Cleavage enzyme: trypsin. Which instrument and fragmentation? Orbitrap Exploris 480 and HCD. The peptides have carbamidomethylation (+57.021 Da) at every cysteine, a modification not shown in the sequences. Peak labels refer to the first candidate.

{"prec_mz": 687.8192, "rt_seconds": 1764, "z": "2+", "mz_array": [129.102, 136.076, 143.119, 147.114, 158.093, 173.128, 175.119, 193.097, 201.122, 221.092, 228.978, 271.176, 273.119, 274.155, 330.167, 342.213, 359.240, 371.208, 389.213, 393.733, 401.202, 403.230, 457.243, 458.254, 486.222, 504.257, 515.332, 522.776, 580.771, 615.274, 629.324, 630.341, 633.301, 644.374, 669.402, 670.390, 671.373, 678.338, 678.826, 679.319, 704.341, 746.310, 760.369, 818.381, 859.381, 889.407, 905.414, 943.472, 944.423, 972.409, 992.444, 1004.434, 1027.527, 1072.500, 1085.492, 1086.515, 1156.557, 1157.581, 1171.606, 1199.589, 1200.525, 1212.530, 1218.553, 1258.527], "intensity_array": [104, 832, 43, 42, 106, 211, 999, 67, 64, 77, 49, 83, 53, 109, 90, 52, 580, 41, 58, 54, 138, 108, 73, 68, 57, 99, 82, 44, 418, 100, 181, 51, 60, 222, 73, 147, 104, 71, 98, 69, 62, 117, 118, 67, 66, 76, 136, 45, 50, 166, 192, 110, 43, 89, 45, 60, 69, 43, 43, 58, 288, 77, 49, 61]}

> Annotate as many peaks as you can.
175.119 is y1 | 580.771 is y9^2+ | 1200.525 is b10 | 629.324 is y5 | 972.409 is b8 | 760.369 is y6 | 746.310 is b6 | 1004.434 is y8 | 403.230 is y3 | 158.093 is y1-NH3 | 615.274 is b5 | 889.407 is y7 | 1258.527 is y10-NH3 | 273.119 is y2-NH3 | 1085.492 is b9 | 371.208 is b3

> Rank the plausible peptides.
1. VDRDEMPELDR, probability 99%